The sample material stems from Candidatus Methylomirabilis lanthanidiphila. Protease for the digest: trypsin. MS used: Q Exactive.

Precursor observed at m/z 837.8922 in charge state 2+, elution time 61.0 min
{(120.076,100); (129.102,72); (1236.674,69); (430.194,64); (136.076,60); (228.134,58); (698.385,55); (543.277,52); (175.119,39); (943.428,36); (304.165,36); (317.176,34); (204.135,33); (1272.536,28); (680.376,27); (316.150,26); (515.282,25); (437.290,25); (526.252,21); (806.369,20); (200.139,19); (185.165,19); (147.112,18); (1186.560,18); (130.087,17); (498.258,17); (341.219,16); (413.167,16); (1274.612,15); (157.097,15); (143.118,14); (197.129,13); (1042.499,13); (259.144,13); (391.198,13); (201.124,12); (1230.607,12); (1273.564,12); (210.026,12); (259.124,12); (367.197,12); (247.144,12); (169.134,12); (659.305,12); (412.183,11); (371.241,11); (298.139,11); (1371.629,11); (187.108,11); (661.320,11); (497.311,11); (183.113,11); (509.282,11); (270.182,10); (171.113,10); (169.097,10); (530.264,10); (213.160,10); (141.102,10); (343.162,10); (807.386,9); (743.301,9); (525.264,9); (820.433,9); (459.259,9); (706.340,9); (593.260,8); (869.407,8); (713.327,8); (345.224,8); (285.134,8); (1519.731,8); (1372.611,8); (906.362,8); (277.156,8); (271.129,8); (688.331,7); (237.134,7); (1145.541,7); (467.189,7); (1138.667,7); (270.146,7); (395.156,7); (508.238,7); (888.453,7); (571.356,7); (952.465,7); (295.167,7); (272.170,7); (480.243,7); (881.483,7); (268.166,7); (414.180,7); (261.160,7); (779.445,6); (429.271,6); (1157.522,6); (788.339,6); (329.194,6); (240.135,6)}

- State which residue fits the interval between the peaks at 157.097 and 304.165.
  The peaks are 147.068 apart, matching phenylalanine (F) with residue mass 147.068.

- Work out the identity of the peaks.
  129.102 a2 | 130.087 y1-NH3 | 136.076 immonium Y | 147.112 y1 | 157.097 b2 | 187.108 y2-NH3 | 204.135 y2 | 304.165 b3 | 367.197 y3 | 414.180 int. HFE | 467.189 int. DDVH | 530.264 y4 | 659.305 y5 | 806.369 y6 | 869.407 b8 | 943.428 y7 | 1042.499 y8 | 1145.541 b10 | 1157.522 y9 | 1272.536 y10 | 1371.629 y11

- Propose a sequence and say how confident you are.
  GVFVDDVHFEYYGK 99%

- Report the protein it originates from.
  Uncharacterized protein (MELA_02082, A0A564ZLG0), residues 123 to 136.

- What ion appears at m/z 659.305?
  Peak m/z 659.305 -> y5: the last 5 residues (EYYGK), charge 1+.